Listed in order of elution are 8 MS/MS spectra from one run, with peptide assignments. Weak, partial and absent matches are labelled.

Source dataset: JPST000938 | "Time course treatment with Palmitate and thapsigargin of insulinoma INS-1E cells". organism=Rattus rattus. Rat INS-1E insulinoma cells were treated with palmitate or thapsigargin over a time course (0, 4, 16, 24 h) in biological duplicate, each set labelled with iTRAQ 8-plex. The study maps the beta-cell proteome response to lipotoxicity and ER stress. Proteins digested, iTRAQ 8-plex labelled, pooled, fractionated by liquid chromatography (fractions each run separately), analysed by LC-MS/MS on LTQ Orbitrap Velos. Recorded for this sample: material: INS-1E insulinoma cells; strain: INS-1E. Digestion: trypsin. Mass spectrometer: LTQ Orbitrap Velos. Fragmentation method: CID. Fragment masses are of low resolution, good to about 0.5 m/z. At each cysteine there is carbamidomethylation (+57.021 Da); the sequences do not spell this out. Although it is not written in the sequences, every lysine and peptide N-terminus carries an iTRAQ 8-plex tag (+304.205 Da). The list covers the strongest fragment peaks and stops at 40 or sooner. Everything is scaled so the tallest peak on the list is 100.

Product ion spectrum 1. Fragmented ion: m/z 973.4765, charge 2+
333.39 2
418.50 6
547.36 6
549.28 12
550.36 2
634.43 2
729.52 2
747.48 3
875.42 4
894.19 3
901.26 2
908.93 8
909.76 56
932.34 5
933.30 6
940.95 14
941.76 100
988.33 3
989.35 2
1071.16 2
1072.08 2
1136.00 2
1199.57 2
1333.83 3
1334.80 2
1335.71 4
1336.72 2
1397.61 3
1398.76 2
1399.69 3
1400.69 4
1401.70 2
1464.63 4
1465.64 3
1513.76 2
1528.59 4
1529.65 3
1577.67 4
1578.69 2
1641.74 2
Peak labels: 333.39 is y3 | 418.50 is b1 | 547.36 is b2 | 549.28 is y5 | 550.36 is y5 M+1 | 634.43 is b3 | 729.52 is b4-H2O | 747.48 is b4 | 875.42 is b5 | 1199.57 is y10 | 1397.61 is b9 | 1398.76 is b9 M+1 | 1399.69 is y12 | 1528.59 is y13 | 1529.65 is y13 M+1
Sequence: IESIQLM[+15.9949]M[+15.9949]DSETGR
Confidence: secure, 99%
Alternative assignments: none

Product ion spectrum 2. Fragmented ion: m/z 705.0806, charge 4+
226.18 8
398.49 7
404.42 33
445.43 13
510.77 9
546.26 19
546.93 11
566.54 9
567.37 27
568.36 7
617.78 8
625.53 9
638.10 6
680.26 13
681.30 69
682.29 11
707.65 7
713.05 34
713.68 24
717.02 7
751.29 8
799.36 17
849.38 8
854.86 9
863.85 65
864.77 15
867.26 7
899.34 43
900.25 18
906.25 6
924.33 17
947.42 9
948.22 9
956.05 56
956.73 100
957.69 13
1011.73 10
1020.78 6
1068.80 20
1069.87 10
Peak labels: 404.42 is b1 | 567.37 is b2 | 568.36 is b2 M+1 | 638.10 is y15+++ | 681.30 is b3 | 682.29 is b3 M+1 | 713.05 is y17+++ | 717.02 is b10-H2O++ | 751.29 is y18+++ | 799.36 is y12++ or b11++ | 854.86 is y13-H2O++ | 863.85 is y13++ | 899.34 is y14++ | 947.42 is y15-H2O++ | 956.73 is y15++ | 1068.80 is y17++
Sequence: VYNPQNAEDDM[+15.9949]IEM[+15.9949]EEERLR
Confidence: probable, 90%
Alternative assignments: none

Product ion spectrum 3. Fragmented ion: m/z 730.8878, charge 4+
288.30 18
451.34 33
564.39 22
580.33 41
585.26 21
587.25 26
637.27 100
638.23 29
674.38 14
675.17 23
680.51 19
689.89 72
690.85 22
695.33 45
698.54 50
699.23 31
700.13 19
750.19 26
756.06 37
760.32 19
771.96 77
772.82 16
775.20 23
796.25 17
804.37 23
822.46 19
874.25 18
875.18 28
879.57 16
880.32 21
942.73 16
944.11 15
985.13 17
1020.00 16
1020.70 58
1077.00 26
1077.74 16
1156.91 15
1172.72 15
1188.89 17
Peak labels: 451.34 is y1 | 580.33 is y2 | 637.27 is y3 | 638.23 is y3 M+1 | 674.38 is b3 | 675.17 is y10++ | 689.89 is b10++ | 750.19 is y4 | 771.96 is y12++ | 804.37 is a5 | 822.46 is y13++ | 880.32 is y14++ | 1020.70 is b17-H2O++ | 1077.00 is b18-H2O++
Sequence: QLQGTNSEDTPPPTASEILGEK
Confidence: probable, 90%
Alternative assignments: none

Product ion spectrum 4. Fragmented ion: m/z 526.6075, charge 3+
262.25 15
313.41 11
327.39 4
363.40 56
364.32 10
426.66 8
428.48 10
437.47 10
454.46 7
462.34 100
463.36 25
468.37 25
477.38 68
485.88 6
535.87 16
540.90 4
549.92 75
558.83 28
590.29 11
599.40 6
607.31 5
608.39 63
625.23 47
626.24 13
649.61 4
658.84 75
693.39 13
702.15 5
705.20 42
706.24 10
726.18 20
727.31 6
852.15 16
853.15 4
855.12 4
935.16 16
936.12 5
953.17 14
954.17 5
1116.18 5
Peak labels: 262.25 is y2 | 313.41 is y5++ | 363.40 is y6++ or y3 | 426.66 is b5++ | 437.47 is y7++ | 462.34 is y4 | 463.36 is y4 M+1 | 468.37 is b6-H2O++ | 477.38 is b6++ or b2 | 485.88 is y8-H2O++ | 549.92 is b7-H2O++ | 558.83 is b7++ | 590.29 is b3 | 599.40 is b8-H2O++ | 607.31 is y5-H2O | 608.39 is b8++ | 625.23 is y5 | 626.24 is y5 M+1 | 658.84 is b9++ | 693.39 is b10-H2O++ | 702.15 is b10++ | 705.20 is b4 | 706.24 is b4 M+1 | 726.18 is y6 | 727.31 is y6 M+1 | 852.15 is b5 | 853.15 is b5 M+1 | 953.17 is b6 | 954.17 is b6 M+1
Sequence: GDLDFTYVTSR
Confidence: secure, 99%
Alternative assignments: none

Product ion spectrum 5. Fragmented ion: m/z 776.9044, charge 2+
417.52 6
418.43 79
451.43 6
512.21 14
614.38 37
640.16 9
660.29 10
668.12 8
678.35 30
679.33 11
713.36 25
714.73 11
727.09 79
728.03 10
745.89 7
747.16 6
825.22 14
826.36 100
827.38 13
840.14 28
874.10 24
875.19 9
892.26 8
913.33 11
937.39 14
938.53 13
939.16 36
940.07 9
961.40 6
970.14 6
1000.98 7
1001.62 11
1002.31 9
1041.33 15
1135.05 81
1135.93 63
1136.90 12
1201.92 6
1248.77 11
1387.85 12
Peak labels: 418.43 is b1 | 512.21 is y4 | 614.38 is b3 | 640.16 is y5 | 713.36 is b4 | 727.09 is y6 | 728.03 is y6 M+1 | 826.36 is b5 | 827.38 is b5 M+1 | 840.14 is y7 | 913.33 is b6 | 939.16 is y8 | 940.07 is y8 M+1 | 1041.33 is b7 | 1135.05 is y10 | 1135.93 is y10 M+1 | 1387.85 is b10
Sequence: LPVVISQCGEM[+15.9949]
Confidence: secure, 99%
Alternative assignments: none

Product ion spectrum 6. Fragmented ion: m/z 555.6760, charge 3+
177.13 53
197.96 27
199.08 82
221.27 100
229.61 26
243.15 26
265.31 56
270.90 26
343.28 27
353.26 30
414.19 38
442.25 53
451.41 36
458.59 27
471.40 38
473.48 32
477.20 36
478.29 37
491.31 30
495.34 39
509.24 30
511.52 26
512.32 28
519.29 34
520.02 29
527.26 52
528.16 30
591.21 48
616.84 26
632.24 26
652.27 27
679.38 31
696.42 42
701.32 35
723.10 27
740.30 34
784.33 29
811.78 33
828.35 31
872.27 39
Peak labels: 414.19 is a1 | 632.24 is b10-H2O++ or b10-NH3++
Sequence: HVGALTQLVGPLR
Confidence: outside chance, 35%
Alternative assignments: PALGTAGLLDK at M+1, outside chance, 5%; another sequence or form, uncertain, 60%

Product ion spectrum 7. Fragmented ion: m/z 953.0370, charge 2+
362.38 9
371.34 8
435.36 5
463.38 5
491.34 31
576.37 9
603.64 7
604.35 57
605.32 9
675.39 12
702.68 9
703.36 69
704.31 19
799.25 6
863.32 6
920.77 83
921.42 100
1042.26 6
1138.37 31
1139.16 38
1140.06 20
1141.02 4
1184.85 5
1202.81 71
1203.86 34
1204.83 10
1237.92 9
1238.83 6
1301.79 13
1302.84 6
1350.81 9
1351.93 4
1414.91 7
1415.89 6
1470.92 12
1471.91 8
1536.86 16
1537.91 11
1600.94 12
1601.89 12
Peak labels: 362.38 is b1 | 435.36 is y3 | 463.38 is a2 | 491.34 is b2 | 576.37 is a3 | 604.35 is b3 | 605.32 is b3 M+1 | 675.39 is a4 | 703.36 is b4 | 704.31 is b4 M+1 | 863.32 is y7 | 1184.85 is y10-H2O | 1202.81 is y10 | 1203.86 is y10 M+1 | 1301.79 is y11 | 1302.84 is y11 M+1 | 1414.91 is y12 | 1415.89 is y12 M+1 | 1470.92 is b11 | 1471.91 is b11 M+1
Sequence: GELVPLETVLDM[+15.9949]LR
Confidence: probable, 90%
Alternative assignments: none

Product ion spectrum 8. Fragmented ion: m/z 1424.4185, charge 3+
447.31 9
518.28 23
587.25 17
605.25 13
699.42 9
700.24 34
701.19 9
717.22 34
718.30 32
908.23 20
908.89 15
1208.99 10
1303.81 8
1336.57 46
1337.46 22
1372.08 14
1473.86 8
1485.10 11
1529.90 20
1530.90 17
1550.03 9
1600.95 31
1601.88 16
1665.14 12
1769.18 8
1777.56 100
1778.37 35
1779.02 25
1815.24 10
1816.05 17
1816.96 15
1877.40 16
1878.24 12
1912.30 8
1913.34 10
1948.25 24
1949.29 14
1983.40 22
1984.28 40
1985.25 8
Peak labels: 447.31 is b2 | 518.28 is b3 | 587.25 is b4-H2O | 605.25 is b4 | 699.42 is y6-H2O | 700.24 is y6-NH3 or b5-H2O | 717.22 is y6 | 908.89 is y16++ or y25-H2O+++ | 1208.99 is y21++ | 1303.81 is b10 | 1336.57 is y24++ | 1372.08 is y25++ | 1485.10 is y27++ | 1529.90 is b12 | 1530.90 is b12 M+1 | 1600.95 is b13 | 1601.88 is b13 M+1 | 1777.56 is y32++ | 1816.05 is y16 | 1816.96 is y16 M+1 | 1877.40 is y34++ | 1913.34 is y35++ | 1948.25 is y36++
Sequence: AAASIPETEELIAPGTPIQFDIVLPATEFLDQNRGSR
Confidence: probable, 90%
Alternative assignments: none